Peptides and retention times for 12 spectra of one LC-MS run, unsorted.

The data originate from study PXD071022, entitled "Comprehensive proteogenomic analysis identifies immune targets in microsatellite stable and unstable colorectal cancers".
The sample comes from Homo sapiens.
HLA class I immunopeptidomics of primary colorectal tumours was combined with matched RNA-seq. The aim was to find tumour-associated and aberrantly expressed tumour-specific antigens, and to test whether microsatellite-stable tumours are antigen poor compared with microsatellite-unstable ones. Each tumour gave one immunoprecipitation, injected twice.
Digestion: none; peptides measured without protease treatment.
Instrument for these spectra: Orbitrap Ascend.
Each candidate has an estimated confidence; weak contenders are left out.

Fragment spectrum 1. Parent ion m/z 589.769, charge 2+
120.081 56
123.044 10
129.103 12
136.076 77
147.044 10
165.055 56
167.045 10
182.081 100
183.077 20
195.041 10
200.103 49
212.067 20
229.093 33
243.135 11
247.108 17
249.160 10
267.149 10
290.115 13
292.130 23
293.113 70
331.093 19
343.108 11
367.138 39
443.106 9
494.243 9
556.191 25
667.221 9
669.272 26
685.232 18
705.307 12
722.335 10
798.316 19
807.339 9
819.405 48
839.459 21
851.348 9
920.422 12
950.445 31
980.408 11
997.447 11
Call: NNMSKFFQY [firm, 99%]
Annotated peaks: 120.081: immonium F; 136.076: immonium Y; 182.081: y1; 212.067: b2-NH3; 229.093: b2; 292.130: y2-H2O; 293.113: y2-NH3; 343.108: b3-NH3; 494.243: internal MSKF; 705.307: b6-NH3; 722.335: b6; 819.405: y6; 950.445: y7
Recorded at 85.2 min

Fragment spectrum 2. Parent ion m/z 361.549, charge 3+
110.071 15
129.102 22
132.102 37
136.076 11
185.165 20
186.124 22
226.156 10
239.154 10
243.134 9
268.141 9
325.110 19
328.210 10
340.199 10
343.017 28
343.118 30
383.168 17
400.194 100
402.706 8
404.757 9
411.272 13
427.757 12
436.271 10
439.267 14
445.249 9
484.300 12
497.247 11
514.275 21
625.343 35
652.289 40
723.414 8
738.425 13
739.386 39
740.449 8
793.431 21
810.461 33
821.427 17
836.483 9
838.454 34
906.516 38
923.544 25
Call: QRDPKNVLI [firm, 99%]
Annotated peaks: 132.102: y1; 268.141: b2-NH3; 340.199: internal PKN; 383.168: b3-NH3; 400.194: b3; 439.267: internal PKNV; 497.247: b4; 625.343: b5; 739.386: b6; 810.461: a7; 821.427: b7-NH3; 838.454: b7
Recorded at 44.8 min

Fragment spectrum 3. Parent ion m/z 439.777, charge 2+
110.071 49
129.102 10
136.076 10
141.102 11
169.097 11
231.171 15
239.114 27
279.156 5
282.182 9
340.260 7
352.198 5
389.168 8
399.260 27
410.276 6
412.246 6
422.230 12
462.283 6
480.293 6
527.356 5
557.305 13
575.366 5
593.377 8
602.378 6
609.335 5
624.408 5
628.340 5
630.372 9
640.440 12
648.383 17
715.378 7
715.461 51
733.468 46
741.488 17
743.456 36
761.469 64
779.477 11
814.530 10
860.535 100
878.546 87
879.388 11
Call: HTIKPALV [firm, 99%]
Annotated peaks: 110.071: immonium H; 231.171: y2; 239.114: b2; 282.182: internal PAL; 352.198: b3; 399.260: y4; 410.276: internal IKPA; 462.283: b4-H2O; 480.293: b4; 527.356: y5; 630.372: b6-H2O; 640.440: y6; 648.383: b6; 733.468: a7; 741.488: y7; 743.456: b7-H2O; 761.469: b7; 878.546: parent
Recorded at 38.7 min

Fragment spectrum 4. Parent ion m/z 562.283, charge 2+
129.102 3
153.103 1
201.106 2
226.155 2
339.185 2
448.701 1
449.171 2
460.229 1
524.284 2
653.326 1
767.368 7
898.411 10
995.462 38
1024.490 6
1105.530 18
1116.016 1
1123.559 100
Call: KPMNEYRSV [firm, 99%]
Annotated peaks: 226.155: b2; 339.185: b3-H2O; 460.229: b7(2+); 524.284: y4; 653.326: y5; 767.368: y6; 898.411: y7; 995.462: y8; 1123.559: parent
Recorded at 28.7 min

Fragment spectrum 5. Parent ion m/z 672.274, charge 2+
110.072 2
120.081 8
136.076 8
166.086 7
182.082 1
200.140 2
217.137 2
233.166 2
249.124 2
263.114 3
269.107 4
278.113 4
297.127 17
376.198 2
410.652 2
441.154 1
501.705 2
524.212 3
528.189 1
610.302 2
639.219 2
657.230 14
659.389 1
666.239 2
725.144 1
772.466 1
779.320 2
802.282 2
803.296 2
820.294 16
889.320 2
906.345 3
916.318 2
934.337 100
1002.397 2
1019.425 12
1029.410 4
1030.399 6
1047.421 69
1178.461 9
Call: MHGDSEYNIMF [firm, 99%]
Annotated peaks: 110.072: immonium H; 120.081: immonium F; 136.076: immonium Y; 166.086: y1; 269.107: b2; 278.113: internal YN; 297.127: y2; 410.652: b7(2+); 441.154: b4; 524.212: b9(2+); 528.189: b5; 639.219: b6-H2O; 657.230: b6; 802.282: b7-H2O; 820.294: b7; 906.345: a8; 916.318: b8-H2O; 934.337: b8; 1019.425: a9; 1029.410: b9-H2O; 1030.399: b9-NH3; 1047.421: b9; 1178.461: b10
Recorded at 88.8 min

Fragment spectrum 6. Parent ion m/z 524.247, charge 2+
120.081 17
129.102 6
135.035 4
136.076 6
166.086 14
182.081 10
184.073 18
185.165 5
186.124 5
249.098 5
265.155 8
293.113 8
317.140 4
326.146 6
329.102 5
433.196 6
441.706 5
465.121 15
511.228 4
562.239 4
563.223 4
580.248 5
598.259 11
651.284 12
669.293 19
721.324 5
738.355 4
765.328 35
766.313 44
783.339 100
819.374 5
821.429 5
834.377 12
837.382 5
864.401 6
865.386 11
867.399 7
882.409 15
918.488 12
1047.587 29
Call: QHSASSANVF [firm, 99%]
Annotated peaks: 120.081: immonium F; 166.086: y1; 249.098: b2-NH3; 265.155: y2; 326.146: b7-H2O(2+); 433.196: b9-NH3(2+); 441.706: b9(2+); 511.228: b5; 580.248: b6-H2O; 598.259: b6; 651.284: b7-H2O; 669.293: b7; 765.328: b8-H2O; 766.313: b8-NH3; 783.339: b8; 864.401: b9-H2O; 865.386: b9-NH3; 882.409: b9
Recorded at 38.3 min

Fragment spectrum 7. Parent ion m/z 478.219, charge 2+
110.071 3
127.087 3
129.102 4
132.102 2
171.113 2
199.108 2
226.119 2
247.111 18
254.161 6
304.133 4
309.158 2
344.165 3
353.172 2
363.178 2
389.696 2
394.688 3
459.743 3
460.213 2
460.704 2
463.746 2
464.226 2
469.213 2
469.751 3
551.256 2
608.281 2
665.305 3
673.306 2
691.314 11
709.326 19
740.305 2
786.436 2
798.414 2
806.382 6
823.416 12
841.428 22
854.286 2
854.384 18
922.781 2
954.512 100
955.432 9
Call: TPQHSTGPM [firm, 99%]
Annotated peaks: 110.071: immonium H; 171.113: a2; 199.108: b2; 247.111: y2; 304.133: y3; 309.158: b3-H2O; 363.178: internal PQH; 394.688: b8-H2O(2+); 464.226: b4; 469.213: parent-H2O(2+); 551.256: b5; 608.281: internal PQHSTG; 691.314: b7-H2O; 709.326: b7; 740.305: y7-NH3; 806.382: b8; 854.384: y8; 955.432: parent
Recorded at 18.7 min

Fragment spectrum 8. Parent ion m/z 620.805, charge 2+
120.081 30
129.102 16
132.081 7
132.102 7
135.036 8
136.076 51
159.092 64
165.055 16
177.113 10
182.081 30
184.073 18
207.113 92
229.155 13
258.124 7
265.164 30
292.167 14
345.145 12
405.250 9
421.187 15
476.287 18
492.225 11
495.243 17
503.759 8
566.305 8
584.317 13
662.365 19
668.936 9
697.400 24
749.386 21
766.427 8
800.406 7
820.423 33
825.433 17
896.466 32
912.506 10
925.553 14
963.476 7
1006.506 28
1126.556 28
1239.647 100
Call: SFWAYKIYY [firm, 99%]
Annotated peaks: 120.081: immonium F; 136.076: immonium Y; 159.092: immonium W; 182.081: y1; 207.113: a2; 258.124: internal WA; 292.167: internal YK; 345.145: y2; 405.250: internal YKI; 421.187: b3; 476.287: internal AYKI; 492.225: b4; 495.243: y7-NH3(2+); 503.759: y7(2+); 749.386: y5; 820.423: y6; 896.466: b7; 1006.506: y7
Recorded at 106.5 min

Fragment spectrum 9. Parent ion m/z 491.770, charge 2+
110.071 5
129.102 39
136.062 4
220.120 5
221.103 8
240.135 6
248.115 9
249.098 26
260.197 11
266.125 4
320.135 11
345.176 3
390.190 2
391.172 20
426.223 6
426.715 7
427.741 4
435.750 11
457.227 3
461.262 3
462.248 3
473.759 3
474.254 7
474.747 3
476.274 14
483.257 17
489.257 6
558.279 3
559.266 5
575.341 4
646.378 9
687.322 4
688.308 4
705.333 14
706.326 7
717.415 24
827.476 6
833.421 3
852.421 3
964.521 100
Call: QHAAVSEKL [firm, 99%]
Annotated peaks: 110.071: immonium H; 248.115: b2-H2O; 249.098: b2-NH3; 260.197: y2; 266.125: b2; 320.135: b3-NH3; 345.176: internal SEK; 390.190: b4-H2O; 391.172: b4-NH3; 426.223: b8(2+); 427.741: y8(2+); 476.274: y4; 483.257: parent-NH3(2+); 489.257: b5-H2O; 575.341: y5; 646.378: y6; 705.333: b7-H2O; 717.415: y7; 833.421: b8-H2O
Recorded at 25.8 min

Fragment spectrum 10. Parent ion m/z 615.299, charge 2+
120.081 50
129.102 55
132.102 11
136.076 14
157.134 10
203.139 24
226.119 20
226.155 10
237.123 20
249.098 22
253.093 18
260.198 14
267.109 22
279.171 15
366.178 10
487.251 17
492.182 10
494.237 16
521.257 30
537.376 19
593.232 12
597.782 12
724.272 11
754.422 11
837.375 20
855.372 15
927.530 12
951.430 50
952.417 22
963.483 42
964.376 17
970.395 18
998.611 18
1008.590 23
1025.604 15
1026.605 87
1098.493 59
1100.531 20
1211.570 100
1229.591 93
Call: EHDQTMLDKL [good, 90%]
Annotated peaks: 132.102: y1; 249.098: b2-H2O; 260.198: y2; 267.109: b2; 492.182: b4-H2O; 593.232: b5-H2O; 724.272: b6-H2O; 855.372: b7; 963.483: y8; 970.395: b8; 1098.493: b9; 1229.591: parent
Recorded at 62.6 min

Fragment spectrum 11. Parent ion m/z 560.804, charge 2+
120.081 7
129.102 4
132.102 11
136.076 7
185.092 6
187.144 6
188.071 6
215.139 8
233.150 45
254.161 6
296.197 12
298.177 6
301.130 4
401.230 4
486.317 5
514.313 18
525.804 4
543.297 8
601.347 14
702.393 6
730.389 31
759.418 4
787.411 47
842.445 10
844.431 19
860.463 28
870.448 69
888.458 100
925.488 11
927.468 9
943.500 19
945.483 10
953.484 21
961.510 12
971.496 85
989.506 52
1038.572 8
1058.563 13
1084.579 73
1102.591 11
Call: RPFISEGTTL [firm, 99%]
Annotated peaks: 120.081: immonium F; 132.102: y1; 215.139: y2-H2O; 233.150: y2; 254.161: b2; 401.230: b3; 486.317: a4; 514.313: b4; 601.347: b5; 702.393: a6; 730.389: b6; 759.418: a7; 787.411: b7; 860.463: a8; 870.448: b8-H2O; 888.458: b8; 961.510: a9; 971.496: b9-H2O; 989.506: b9
Recorded at 69.9 min

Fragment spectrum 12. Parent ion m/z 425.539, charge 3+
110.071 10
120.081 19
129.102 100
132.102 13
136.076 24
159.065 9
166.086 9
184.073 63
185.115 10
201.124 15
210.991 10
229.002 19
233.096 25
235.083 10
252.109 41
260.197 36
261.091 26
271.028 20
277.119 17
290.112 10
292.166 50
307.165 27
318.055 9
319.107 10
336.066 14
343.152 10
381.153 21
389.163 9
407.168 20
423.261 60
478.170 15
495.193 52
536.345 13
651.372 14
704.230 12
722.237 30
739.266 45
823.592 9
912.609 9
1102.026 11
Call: NHENEDIYKL [firm, 99%]
Annotated peaks: 110.071: immonium H; 132.102: y1; 136.076: immonium Y; 235.083: b2-NH3; 252.109: b2; 260.197: y2; 292.166: internal YK; 381.153: b3; 423.261: y3; 478.170: b4-NH3; 495.193: b4; 536.345: y4; 651.372: y5; 722.237: b6-NH3; 739.266: b6
Recorded at 53.1 min